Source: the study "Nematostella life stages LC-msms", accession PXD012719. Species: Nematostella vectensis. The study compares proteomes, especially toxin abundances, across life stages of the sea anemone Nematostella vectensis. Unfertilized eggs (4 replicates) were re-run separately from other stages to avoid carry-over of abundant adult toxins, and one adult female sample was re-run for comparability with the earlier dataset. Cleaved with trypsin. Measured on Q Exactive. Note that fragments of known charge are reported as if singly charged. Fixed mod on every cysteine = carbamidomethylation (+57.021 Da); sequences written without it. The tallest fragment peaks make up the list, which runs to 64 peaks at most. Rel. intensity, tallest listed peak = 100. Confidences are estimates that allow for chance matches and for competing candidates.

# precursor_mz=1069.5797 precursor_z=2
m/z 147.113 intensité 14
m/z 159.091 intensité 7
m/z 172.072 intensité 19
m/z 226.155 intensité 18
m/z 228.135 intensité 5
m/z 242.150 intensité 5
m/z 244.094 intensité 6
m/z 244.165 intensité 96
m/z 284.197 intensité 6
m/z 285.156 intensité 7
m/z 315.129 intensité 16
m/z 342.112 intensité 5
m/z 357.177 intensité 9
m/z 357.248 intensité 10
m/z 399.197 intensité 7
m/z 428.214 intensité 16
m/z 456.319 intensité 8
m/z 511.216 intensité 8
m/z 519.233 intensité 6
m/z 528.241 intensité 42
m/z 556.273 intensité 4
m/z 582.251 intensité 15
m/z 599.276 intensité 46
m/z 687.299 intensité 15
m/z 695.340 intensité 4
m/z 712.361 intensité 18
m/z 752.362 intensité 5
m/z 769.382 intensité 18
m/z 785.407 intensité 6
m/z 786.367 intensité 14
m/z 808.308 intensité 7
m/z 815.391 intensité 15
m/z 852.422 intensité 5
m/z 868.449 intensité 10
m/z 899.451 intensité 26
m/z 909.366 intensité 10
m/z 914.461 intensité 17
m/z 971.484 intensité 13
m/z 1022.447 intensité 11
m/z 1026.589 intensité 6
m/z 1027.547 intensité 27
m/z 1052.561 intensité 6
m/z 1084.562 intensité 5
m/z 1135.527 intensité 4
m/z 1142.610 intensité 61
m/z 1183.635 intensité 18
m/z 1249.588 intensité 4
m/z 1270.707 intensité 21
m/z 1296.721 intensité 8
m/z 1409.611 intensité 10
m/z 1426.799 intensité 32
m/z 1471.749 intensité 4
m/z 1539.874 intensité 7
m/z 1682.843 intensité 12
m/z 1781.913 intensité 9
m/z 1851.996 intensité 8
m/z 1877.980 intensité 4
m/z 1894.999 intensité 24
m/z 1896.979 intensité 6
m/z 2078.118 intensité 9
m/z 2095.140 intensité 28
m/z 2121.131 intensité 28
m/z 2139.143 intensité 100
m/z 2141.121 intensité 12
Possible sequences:
#1 [+43.0058]-QINEAIGVKPPFETDVIPK - 90%
Modified residues: carbamylation on the N-terminus
Theoretical neutral mass: 2137.1419 Da
Share of listed intensity explained: 60%
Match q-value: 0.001
Measured neutral mass: 2137.145 Da
Residues whose order the peaks leave open: P10-D15
Assigned peaks: 147.113 y1, 244.165 y2, 357.248 y3, 456.319 y4, 1142.610 y10, 1270.707 y11, 1426.799 y13, 1539.874 y14, 172.072 b1, 285.156 b2, 399.197 b3, 528.241 b4, 599.276 b5, 712.361 b6, 769.382 b7, 868.449 b8, 1682.843 b15, 1781.913 b16, 1894.999 b17, 226.155 y2-H2O, 1027.547 y9-H2O, 511.216 b4-NH3, 582.251 b5-NH3, 695.340 b6-NH3, 752.362 b7-NH3, 1877.980 b17-NH3, 228.135 internal IN, 242.150 internal AIG, 244.094 internal NE, 315.129 internal NEA, 357.177 internal INE, 428.214 internal INEA, 687.299 internal PPFETD